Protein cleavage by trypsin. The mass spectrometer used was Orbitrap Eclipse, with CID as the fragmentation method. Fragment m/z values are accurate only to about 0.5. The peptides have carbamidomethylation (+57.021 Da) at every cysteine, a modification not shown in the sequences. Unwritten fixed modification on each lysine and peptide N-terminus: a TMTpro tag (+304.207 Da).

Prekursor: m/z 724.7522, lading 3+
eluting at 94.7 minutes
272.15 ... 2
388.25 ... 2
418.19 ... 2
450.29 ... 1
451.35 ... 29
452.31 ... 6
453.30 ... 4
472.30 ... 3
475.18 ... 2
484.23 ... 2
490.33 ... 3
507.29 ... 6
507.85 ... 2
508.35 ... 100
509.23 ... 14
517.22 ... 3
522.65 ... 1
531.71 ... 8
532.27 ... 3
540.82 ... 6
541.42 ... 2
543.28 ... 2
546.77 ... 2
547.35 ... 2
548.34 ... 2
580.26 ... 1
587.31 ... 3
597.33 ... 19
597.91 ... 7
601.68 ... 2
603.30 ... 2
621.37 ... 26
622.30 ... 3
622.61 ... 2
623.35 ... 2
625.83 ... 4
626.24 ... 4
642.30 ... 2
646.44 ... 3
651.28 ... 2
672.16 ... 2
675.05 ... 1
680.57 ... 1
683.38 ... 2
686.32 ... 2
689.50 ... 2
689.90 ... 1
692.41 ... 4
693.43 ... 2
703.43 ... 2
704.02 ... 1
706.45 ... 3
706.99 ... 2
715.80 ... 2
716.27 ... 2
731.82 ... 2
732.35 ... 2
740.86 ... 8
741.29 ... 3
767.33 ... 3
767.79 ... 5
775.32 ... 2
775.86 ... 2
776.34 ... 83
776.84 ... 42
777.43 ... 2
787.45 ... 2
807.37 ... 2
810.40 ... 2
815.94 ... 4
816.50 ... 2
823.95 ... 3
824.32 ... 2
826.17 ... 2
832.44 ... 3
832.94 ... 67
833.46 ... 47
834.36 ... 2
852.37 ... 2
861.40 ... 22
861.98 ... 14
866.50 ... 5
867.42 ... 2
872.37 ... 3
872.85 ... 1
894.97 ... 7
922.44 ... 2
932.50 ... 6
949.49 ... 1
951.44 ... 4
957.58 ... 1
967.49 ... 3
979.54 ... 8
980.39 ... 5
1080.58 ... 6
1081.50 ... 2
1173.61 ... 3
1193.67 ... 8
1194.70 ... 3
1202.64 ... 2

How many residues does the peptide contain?
Its length is 15 residues.

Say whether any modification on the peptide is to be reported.
No.

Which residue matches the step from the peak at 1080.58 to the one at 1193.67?
That is a gap of 113.09, so it matches leucine or isoleucine (L/I) (residue mass 113.08).

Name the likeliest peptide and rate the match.
LEVGYTLLGDDALGK [99%]

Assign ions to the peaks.
451.35 is y1 | 452.31 is y1 iso1 | 508.35 is y2 | 509.23 is y2 iso1 | 531.71 is b7-H2O²⁺ | 540.82 is b7²⁺ | 547.35 is b2 | 597.33 is b8²⁺ | 621.37 is y3 | 622.30 is y3 iso1 | 625.83 is b9²⁺ | 646.44 is b3 | 683.38 is b10²⁺ | 692.41 is y4 | 693.43 is y4 iso1 | 703.43 is b4 | 740.86 is b11²⁺ | 776.34 is b12²⁺ | 832.94 is b13²⁺ | 861.40 is b14²⁺ | 866.50 is b5 | 867.42 is b5 iso1 | 922.44 is y6 | 967.49 is b6 | 979.54 is y7 | 980.39 is y7 iso1 | 1080.58 is b7 | 1081.50 is b7 iso1 | 1193.67 is b8 | 1194.70 is b8 iso1

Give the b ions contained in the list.
b2, b3, b4, b5, b6, b7, b8, b9, b10, b11, b12, b13 and b14.